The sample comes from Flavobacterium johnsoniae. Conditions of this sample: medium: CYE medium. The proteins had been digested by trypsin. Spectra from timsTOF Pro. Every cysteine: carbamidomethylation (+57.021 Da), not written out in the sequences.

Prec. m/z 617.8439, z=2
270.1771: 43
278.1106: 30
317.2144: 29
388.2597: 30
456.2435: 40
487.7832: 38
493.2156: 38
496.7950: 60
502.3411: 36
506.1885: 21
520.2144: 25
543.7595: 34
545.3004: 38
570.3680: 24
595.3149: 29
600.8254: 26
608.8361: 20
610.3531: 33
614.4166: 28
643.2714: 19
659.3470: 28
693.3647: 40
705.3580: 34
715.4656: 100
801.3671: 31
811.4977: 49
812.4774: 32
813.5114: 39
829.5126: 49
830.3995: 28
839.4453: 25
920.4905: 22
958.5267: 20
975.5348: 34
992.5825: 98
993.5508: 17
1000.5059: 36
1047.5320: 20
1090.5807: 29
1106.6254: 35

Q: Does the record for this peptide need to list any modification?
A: No reportable modification.

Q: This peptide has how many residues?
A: 12 residues.

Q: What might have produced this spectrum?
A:
1. GANYNTLLAGIK 99%

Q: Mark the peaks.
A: [(317.2144, "y3"), (388.2597, "y4"), (614.4166, "y6"), (715.4656, "y7"), (829.5126, "y8"), (992.5825, "y9"), (496.7950, "y9^2+"), (1106.6254, "y10"), (520.2144, "b5"), (811.4977, "y8-H2O"), (812.4774, "y8-NH3"), (975.5348, "y9-NH3"), (487.7832, "y9-H2O^2+"), (545.3004, "y10-NH3^2+"), (830.3995, "b8-NH3"), (608.8361, "precursor-H2O^2+"), (278.1106, "int(NY)")]

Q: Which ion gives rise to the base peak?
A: The annotation at m/z 715.4656 is y7, which stands for the last 7 residues (TLLAGIK), charge 1+.

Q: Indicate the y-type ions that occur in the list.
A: y3, y4, y6, y7, y8, y9 and y10.

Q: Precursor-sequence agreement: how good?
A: We calculate m/z 617.8431, so the error is +1.2 ppm.

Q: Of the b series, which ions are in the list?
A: b5.